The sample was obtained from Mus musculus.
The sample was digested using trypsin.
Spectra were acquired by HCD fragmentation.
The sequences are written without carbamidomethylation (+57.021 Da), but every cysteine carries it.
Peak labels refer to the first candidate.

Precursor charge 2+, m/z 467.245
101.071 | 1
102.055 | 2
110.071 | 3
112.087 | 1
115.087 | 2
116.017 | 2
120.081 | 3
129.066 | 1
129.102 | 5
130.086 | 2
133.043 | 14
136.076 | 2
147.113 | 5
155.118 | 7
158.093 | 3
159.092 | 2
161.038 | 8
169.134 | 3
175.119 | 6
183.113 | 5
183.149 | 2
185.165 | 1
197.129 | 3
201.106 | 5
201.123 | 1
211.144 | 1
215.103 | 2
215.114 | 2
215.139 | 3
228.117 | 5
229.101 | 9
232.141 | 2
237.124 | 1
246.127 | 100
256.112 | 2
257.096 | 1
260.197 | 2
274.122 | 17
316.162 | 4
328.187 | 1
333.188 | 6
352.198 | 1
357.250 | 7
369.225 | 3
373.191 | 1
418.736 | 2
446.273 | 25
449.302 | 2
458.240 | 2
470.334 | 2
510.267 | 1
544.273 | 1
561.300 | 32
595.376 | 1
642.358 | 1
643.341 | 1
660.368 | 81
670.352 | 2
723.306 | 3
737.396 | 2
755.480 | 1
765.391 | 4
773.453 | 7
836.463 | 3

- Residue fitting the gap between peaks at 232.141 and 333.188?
  Spacing 101.047 -> threonine (T), residue mass 101.048.

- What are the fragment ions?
  immonium R-NH3 = 112.087 | a1 = 133.043 | y1-NH3 = 158.093 | y1 = 175.119 | int(LT-H2O) = 197.129 | int(VD) = 215.103 | y2-NH3 = 215.114 | int(LT) = 215.139 | y2 = 232.141 | a2 = 246.127 | b2-H2O = 256.112 | b2 = 274.122 | y3-NH3 = 316.162 | int(IVD) = 328.187 | y3 = 333.188 | b3 = 373.191 | y4 = 446.273 | parent-H2O^2+ = 458.240 | y5-NH3 = 544.273 | y5 = 561.300 | y6-H2O = 642.358 | y6-NH3 = 643.341 | y6 = 660.368 | y7 = 773.453

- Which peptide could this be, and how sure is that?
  {"CIVDLTGR": 0.99}

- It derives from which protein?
  Protein HEG homolog 1 (Heg1, E9Q7X6), residues 956 to 963.